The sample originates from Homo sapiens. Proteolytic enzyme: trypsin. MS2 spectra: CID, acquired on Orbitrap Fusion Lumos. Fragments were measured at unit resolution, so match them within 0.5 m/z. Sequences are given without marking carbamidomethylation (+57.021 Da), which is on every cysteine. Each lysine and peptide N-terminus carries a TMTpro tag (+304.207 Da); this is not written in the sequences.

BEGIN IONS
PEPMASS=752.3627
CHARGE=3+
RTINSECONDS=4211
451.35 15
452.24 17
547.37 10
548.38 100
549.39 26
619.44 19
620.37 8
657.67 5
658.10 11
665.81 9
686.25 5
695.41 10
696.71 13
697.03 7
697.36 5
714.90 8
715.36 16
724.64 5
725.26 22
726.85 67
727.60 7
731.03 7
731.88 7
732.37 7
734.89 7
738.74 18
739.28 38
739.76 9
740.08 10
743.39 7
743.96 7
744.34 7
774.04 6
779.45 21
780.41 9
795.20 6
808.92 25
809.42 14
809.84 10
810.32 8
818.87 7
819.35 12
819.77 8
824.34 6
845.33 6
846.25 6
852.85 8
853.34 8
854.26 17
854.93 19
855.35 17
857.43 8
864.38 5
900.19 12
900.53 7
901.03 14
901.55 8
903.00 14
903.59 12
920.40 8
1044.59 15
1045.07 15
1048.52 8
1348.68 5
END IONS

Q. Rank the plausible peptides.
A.
1. FPDEATCM[Oxidation]GFCAPK (firm)

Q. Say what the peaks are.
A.
548.38 y2
739.28 b10++
779.45 y4
619.44 y3
854.26 b12++ or y12++
452.24 b1
451.35 y1
696.71 y9++
780.41 y4 isotope
620.37 y3 isotope
818.87 b11++
864.38 b5

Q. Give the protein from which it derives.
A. Tissue factor pathway inhibitor 2 (TFPI2, P48307), residues 139 to 152.

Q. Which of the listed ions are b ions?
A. b1, b5, b10 and b11.

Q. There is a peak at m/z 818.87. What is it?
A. The m/z 818.87 peak is b11++, meaning the first 11 residues (FPDEATCMGFC), charge 2+.

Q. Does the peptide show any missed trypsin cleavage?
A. No, none.